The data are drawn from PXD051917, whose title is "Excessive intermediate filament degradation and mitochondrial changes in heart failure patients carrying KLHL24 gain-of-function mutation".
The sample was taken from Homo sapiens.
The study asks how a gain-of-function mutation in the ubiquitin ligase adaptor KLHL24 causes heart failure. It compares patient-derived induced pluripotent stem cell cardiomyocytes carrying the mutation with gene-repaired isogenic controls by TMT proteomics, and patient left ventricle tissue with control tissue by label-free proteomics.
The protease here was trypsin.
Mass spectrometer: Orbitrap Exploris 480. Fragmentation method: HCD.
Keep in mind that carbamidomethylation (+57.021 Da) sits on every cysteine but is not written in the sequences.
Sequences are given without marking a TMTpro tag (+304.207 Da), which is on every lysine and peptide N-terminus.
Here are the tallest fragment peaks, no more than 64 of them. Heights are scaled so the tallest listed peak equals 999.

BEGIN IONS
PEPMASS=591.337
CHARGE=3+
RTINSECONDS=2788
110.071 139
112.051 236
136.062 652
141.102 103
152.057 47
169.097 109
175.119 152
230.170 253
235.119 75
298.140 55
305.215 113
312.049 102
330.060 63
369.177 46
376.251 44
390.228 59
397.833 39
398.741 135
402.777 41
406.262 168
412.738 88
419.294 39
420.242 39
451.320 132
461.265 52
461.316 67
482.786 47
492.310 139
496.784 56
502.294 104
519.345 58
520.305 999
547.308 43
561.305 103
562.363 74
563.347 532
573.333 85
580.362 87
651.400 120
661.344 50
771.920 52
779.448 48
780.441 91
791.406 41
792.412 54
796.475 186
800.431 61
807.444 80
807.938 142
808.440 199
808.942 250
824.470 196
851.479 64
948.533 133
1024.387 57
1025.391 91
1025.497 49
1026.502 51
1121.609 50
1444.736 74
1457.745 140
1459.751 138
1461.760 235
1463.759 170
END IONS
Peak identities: y1 at 451.32, y2 at 580.36, y3 at 651.40, y4 at 780.44, y5 at 851.48, y6 at 948.53, b1 at 461.32, b4 at 824.47, b4++ at 412.74, b5++ at 461.27, b6++ at 496.78, b7 at 1121.61, b7++ at 561.31, b9++ at 661.34, b2-NH3 at 573.33, b4-NH3 at 807.44, a2 at 562.36, a4 at 796.48, int(PAE) at 298.14, int(PAEA) at 369.18, immonium H at 110.07, tag ion at 305.22
ID: REPHPAEAEK
Confidence: 0.99
Modified residues: only the fixed ones; Formula: C65[13C]14H128N18[15N]4O23; Calculated mass: 1770.9874 Da; Explained intensity: 25%; Bond coverage: 7 of 9; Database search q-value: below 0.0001; Protein's organism: Homo sapiens; Observed mass: 1770.989 Da